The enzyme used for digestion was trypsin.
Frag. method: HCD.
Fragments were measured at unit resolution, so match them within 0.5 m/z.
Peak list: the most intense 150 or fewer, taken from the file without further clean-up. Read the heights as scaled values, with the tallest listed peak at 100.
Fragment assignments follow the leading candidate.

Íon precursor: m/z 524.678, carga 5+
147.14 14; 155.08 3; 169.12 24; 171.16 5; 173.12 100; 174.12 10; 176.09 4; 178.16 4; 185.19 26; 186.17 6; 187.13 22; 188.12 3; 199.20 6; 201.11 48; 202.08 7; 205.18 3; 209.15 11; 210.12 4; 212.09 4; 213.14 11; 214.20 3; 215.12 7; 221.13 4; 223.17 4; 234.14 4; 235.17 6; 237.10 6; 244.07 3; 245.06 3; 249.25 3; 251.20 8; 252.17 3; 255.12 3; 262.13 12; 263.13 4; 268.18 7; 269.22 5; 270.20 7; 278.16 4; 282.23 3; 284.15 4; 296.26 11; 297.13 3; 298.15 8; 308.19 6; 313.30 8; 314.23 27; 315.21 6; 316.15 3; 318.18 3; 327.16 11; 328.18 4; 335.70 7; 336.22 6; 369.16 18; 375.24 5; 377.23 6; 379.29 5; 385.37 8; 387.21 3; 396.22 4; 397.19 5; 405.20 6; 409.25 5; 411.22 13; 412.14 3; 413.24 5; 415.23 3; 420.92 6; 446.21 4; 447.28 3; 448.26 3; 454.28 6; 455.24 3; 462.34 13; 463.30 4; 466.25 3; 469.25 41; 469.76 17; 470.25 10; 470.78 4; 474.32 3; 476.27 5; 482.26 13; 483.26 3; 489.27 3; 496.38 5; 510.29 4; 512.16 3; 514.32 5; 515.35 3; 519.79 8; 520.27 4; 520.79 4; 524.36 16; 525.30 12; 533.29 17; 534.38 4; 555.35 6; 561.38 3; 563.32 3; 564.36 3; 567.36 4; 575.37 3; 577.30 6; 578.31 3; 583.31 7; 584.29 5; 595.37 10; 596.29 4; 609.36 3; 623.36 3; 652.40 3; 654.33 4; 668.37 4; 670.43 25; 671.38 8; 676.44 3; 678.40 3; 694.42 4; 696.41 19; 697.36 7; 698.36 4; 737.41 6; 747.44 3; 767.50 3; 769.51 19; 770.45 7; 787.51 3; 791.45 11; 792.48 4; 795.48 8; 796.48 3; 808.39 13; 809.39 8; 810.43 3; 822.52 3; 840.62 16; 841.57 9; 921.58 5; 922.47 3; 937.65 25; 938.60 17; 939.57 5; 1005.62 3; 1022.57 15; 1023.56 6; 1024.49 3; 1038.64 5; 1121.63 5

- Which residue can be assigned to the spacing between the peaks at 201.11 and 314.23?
  The difference is 113.12, which corresponds to leucine or isoleucine (L/I), residue mass 113.08.

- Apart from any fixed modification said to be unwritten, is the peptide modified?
  Yes, this peptide carries carbamidomethylation on C8.

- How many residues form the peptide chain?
  Residues: 24.

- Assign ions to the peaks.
  147.14: y1 +K | 262.13: y2 +D | 375.24: y3 +L | 462.34: y4 +S | 533.29: y5 +A | 670.43: y6 +H | 769.51: y7 +V | 840.62: y8 +A | 937.65: y9 +P | 469.25: y9^2 | 1038.64: y10 +T | 519.79: y10^2 | 201.11: b2 +SL | 314.23: b3 +L | 413.24: b4 +V | 514.32: b5 +T | 791.45: b14^2 | 296.26: b3-H2O | 173.12: a2 | 463.30: y4 isotope | 534.38: y5 isotope | 671.38: y6 isotope | 770.45: y7 isotope | 841.57: y8 isotope | 938.60: y9 isotope

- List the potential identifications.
  SLLVTLAC(cam)HLPNDFTPAVHASLDK
Confidence: 0.99

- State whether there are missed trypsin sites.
  No.

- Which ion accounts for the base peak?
  mz=173.12; ion=a2; description=the first 2 residues (SL), charge 1+, minus CO

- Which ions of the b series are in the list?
  b2, b3, b4, b5 and b14.